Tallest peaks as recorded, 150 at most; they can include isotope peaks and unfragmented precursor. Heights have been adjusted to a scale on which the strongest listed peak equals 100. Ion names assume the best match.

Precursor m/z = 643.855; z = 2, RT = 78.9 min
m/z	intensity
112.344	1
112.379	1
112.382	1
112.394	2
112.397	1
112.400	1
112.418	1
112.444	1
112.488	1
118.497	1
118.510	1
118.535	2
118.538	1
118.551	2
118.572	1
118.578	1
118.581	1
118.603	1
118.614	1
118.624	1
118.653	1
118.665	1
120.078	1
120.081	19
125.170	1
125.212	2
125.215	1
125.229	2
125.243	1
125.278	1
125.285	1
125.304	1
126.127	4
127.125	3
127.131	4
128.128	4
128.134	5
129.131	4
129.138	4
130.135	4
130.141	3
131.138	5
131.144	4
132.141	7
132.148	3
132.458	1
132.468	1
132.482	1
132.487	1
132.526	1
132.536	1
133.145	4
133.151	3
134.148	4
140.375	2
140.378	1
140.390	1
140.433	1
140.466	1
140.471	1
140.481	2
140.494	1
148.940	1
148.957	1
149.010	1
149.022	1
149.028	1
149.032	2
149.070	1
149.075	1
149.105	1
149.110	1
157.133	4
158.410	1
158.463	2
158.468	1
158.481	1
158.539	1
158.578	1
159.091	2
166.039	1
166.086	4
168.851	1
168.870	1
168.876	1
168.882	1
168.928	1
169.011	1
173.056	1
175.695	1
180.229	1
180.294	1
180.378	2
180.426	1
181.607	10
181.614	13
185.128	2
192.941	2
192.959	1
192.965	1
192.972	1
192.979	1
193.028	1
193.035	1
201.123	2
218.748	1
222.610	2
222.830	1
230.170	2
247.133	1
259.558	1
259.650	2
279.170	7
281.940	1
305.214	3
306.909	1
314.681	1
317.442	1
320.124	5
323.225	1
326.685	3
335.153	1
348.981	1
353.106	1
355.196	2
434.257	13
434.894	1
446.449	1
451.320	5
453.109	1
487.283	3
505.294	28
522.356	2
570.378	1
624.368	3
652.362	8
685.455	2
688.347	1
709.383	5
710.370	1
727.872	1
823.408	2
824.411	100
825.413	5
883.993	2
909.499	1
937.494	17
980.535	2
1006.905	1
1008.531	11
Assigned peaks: y1 +F = 166.09 | y2 +L = 279.17 | b1 +[+304.2071]-E = 434.26 | b2 +A = 505.29 | b3 +F = 652.36 | b4 +G = 709.38 | b5 +D = 824.41 | b6 +L = 937.49 | b7 +A = 1008.53 | b2-H2O = 487.28 | a3 = 624.37 | a6 = 909.50 | a7 = 980.54 | internal-LA-CO = 157.13 | internal-GD = 173.06 | internal-LA = 185.13 | internal-FGD = 320.12 | immonium F = 120.08 | cleaved tag = 305.21 | tag reporter = 126.13 | tag reporter = 127.13 | tag reporter = 127.13 | tag reporter = 128.13 | tag reporter = 128.13 | tag reporter = 129.13 | tag reporter = 129.14 | tag reporter = 130.14 | tag reporter = 130.14 | tag reporter = 131.14 | tag reporter = 131.14 | tag reporter = 132.14 | tag reporter = 132.15 | tag reporter = 133.15 | tag reporter = 133.15 | tag reporter = 134.15 | b5 M+1 = 825.41
Interpretation: [+304.2071]-EAFGDLALF (prob. 0.90)
Calculated monoisotopic mass: 1285.6879 Da
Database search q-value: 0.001
Source protein: Nucleolar protein 6 (NOL6, Q9H6R4)
Position in protein: 1064-1072
Order not shown by the fragments: none

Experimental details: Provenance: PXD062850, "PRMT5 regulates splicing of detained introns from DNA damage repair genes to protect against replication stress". The sample derives from Homo sapiens. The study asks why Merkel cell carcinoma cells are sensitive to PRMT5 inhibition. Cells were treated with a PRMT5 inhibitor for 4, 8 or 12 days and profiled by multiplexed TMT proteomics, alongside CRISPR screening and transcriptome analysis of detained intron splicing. Conditions of this sample: material: Merkel cell carcinoma cells. The sample was digested using trypsin. Instrument: Orbitrap Eclipse, HCD.